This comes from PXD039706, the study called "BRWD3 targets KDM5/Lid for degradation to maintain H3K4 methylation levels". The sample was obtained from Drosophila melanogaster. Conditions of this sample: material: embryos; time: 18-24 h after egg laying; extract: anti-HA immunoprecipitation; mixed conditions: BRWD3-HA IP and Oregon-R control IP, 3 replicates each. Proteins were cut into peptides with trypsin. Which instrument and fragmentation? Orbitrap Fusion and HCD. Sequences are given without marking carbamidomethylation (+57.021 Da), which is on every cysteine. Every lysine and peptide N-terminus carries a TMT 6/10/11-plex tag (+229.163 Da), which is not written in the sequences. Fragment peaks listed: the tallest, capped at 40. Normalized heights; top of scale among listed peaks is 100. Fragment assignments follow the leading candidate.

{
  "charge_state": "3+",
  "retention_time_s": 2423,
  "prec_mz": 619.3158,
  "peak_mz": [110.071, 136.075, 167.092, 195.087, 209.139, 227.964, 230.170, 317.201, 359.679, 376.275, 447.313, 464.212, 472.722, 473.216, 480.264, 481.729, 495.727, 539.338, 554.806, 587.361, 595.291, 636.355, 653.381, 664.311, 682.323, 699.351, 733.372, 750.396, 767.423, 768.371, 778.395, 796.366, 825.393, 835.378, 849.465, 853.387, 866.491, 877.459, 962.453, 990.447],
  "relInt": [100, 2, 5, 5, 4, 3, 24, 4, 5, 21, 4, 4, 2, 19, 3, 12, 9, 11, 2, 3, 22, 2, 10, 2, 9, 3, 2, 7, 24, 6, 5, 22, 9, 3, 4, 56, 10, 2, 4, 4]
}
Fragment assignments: {"imm H": 110.07, "b6": 853.39, "y4": 767.42, "tag ion": 230.17, "b5": 796.37, "b3": 595.29, "y1": 376.28, "y2": 539.34, "y5": 866.49, "y3": 653.38, "b7^2": 495.73, "a6": 825.39, "b4": 682.32, "y4-NH3": 750.40, "a5": 768.37, "internal GH-CO": 167.09, "internal GH": 195.09, "b1": 317.20, "y5-NH3": 849.47, "b7": 990.45, "a7": 962.45, "b6-H2O": 835.38, "b2": 480.26, "y3-NH3": 636.36, "b4-H2O": 664.31, "imm Y": 136.08}
Best candidate: SYDSNGHVNNYK (near certain, 99%)
Molecular formula: C75[13C]8H124N20[15N]2O26
Error: -0.6 ppm
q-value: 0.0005
Source protein: Fondue, isoform B (fon, Q9VIX7)
Protein's organism: Drosophila melanogaster
Measured neutral mass: 1854.926 Da
Peptide ends: one end was not made by the enzyme
Order not shown by the fragments: none